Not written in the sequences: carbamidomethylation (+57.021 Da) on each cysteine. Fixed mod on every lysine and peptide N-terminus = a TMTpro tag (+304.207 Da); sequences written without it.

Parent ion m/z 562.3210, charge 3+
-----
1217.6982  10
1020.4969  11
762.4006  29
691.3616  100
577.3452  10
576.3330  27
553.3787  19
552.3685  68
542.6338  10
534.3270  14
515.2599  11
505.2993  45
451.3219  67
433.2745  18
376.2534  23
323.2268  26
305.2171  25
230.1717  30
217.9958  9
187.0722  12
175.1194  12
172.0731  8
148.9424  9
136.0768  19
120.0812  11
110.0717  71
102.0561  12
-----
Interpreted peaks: b_4 691.3616, y_2 552.3685, y_1 451.3219, b_2 505.2993, b_5 762.4006, b_3 576.3330, whole tag 305.2171, b_1 376.2534, imm. E 102.0561, internal AD 187.0722, b_8 1020.4969, internal GN 172.0731
What it could be:
1. AEADASGNLTK - confident
Calculated mass: 1683.9289 Da | Precursor mass error: +7.3 ppm | Bonds covered: 8 of 10 | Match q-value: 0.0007 | Order not shown by the fragments: S6-N8

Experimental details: Sample from Mus musculus. The sample: material: medial prefrontal cortex. The protease used was trypsin. The mass spectrometer used for acquisition was Orbitrap Fusion Lumos.